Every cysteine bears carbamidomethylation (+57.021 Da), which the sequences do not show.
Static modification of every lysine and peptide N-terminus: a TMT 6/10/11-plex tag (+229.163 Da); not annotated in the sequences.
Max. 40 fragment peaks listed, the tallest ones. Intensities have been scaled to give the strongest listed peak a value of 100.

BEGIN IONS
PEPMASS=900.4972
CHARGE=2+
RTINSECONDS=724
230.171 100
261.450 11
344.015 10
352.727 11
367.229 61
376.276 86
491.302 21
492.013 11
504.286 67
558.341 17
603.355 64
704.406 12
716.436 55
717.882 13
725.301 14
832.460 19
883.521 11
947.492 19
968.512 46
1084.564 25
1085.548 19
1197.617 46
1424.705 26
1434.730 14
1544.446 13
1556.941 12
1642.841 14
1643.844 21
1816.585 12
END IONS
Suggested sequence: HHVLHDQNVDK
Estimated confidence: firm
Also possible: -
Calculated monoisotopic mass: 1798.9844 Da; Precursor error: -2.5 ppm; Share of listed intensity explained: 76%; Bond coverage: 9 of 10; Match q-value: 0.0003; Protein match: 2-oxoglutarate dehydrogenase complex component E1 (OGDH, Q02218); Protein's organism: Homo sapiens; Observed mass: 1798.980 Da; Residues whose order the peaks leave open: N8-V9
Marked peaks: 230.171 is cleaved tag; 376.276 is y1; 504.286 is b2; 603.355 is b3; 367.229 is b1; 716.436 is b4; 1197.617 is y8; 968.512 is b6; 1424.705 is b10; 1084.564 is y7; 491.302 is y2; 947.492 is y6; 832.460 is y5; 704.406 is y4

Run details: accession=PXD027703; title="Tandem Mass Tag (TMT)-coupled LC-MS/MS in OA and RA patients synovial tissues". Organism: Homo sapiens. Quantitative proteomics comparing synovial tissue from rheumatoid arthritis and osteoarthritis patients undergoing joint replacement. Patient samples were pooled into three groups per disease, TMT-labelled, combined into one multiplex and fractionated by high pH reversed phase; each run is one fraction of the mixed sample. For digestion, trypsin was used. Spectra were acquired by HCD fragmentation; the instrument was Q Exactive.